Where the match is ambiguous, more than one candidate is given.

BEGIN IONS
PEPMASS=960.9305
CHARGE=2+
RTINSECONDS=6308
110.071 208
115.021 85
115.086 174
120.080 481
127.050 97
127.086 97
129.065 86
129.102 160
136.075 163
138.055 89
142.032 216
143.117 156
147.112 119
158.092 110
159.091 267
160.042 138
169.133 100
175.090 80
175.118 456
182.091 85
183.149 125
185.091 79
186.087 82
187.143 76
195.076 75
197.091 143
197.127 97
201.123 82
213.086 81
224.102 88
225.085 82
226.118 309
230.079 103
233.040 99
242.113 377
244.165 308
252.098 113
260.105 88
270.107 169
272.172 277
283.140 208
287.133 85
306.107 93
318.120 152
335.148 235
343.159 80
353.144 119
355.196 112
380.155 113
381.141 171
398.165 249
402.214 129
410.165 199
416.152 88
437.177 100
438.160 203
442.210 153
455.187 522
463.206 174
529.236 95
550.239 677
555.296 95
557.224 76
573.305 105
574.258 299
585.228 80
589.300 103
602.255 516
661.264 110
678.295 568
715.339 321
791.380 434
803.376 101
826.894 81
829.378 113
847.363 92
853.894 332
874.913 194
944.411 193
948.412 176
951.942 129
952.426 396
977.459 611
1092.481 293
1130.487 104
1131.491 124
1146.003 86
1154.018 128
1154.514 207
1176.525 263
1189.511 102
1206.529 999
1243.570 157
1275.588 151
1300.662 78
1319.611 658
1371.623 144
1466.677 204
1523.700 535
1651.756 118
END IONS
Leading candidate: D(cam)PQGFINDWLQSQC(cam)R
How sure: tentative, 55%
Other candidates: (cam)-DPQGFINDWLQSQC(cam)R, speculative, 30%
The fragments leave the site open.
Protein: SWI/SNF-related matrix-associated actin-dependent regulator of chromatin subfamily D member 1 (SMARCD1, Q96GM5) | Location: 447-461 | Protein's organism: Homo sapiens | Neutral mass: 1919.846 Da
Interpreted peaks for the leading candidate: 120.080 = immonium F, 158.092 = y1-NH3, 159.091 = immonium W, 175.118 = y1, 186.087 = int. QG, 226.118 = int. PQ, 230.079 = int. ND, 242.113 = a2, 252.098 = b2-H2O, 270.107 = b2, 283.140 = int. PQG, 318.120 = y2-NH3, 335.148 = y2, 343.159 = int. IND, 380.155 = b3-H2O, 381.141 = b3-NH3, 398.165 = b3, 416.152 = int. NDW, 437.177 = b4-H2O, 438.160 = b4-NH3, 455.187 = b4, 463.206 = y3, 529.236 = int. INDW, 550.239 = y4, 574.258 = a5, 585.228 = b5-NH3, 602.255 = b5, 661.264 = y5-NH3, 678.295 = y5, 715.339 = b6, 791.380 = y6, 829.378 = b7, 874.913 = y14 2+, 944.411 = b8, 952.426 = prec-NH3 2+, 977.459 = y7, 1092.481 = y8, 1130.487 = b9, 1131.491 = b9 13C, 1189.511 = y9-NH3, 1206.529 = y9, 1243.570 = b10, 1319.611 = y10, 1371.623 = b11, 1466.677 = y11, 1523.700 = y12, 1651.756 = y13

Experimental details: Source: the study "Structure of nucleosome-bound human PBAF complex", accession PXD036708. This sample is of Homo sapiens origin. Digestion enzyme: trypsin. Note that the data were acquired on Q Exactive with HCD fragmentation.